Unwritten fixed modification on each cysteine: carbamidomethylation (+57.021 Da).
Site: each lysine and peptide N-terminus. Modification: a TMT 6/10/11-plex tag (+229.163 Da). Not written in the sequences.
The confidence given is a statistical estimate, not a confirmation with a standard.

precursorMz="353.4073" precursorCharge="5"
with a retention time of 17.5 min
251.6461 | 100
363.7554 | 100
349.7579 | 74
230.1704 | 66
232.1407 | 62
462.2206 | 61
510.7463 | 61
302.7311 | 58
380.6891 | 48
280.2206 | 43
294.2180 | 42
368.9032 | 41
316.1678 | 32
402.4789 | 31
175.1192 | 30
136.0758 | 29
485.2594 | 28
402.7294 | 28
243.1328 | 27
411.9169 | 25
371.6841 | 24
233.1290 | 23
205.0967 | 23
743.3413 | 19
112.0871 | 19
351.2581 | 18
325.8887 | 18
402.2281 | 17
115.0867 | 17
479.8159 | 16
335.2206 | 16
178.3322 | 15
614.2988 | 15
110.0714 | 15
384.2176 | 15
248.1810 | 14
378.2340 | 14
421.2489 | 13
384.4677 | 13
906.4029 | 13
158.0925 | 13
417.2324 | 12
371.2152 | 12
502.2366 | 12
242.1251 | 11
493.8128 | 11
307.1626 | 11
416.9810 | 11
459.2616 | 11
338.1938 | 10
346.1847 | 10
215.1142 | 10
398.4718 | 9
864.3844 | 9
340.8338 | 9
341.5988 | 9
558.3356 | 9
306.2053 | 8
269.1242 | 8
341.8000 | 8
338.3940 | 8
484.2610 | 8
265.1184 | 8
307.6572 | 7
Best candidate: KRPYEENRGR [99%]
Mods: only the fixed ones; Molecular formula: C70[13C]8H129N23[15N]2O21; Monoisotopic mass: 1762.0004 Da; Source protein: Heterogeneous nuclear ribonucleoprotein U-like protein 1 (HNRNPUL1, Q9BUJ2); Residues: 172-181; Protein's organism: Homo sapiens; Residues the ladder does not order: none
Fragment annotation:
imm. R-NH3: 112.0871
imm. Y: 136.0758
y1-NH3: 158.0925
y1: 175.1192
y2-NH3: 215.1142
cleaved tag: 230.1704
y2: 232.1407
y4-NH3 2+: 243.1328
y4 2+: 251.6461
b1 2+: 294.2180
y5-H2O 2+: 307.1626
y5-NH3 2+: 307.6572
y5 2+: 316.1678
b4 3+: 335.2206
y8 3+: 340.8338
b2-NH3 2+: 363.7554
y3-NH3: 371.2152
y6-H2O 2+: 371.6841
b5 3+: 378.2340
y6 2+: 380.6891
b6 3+: 421.2489
b7 3+: 459.2616
y7 2+: 462.2206
y4-NH3: 485.2594
b4-NH3 2+: 493.8128
y8-NH3 2+: 502.2366
y8 2+: 510.7463
b5-NH3 2+: 558.3356
y5-NH3: 614.2988
y6-NH3: 743.3413
y7-NH3: 906.4029

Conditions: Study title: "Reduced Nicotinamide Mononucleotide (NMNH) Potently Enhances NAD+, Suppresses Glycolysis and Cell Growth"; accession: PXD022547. The sample was prepared from Homo sapiens. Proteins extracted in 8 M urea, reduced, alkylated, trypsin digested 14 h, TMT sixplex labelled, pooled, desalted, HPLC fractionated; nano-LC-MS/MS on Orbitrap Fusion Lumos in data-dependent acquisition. Recorded for this sample: material: cultured cells. Proteins were cut into peptides with trypsin. Instrument: Orbitrap Fusion Lumos, HCD.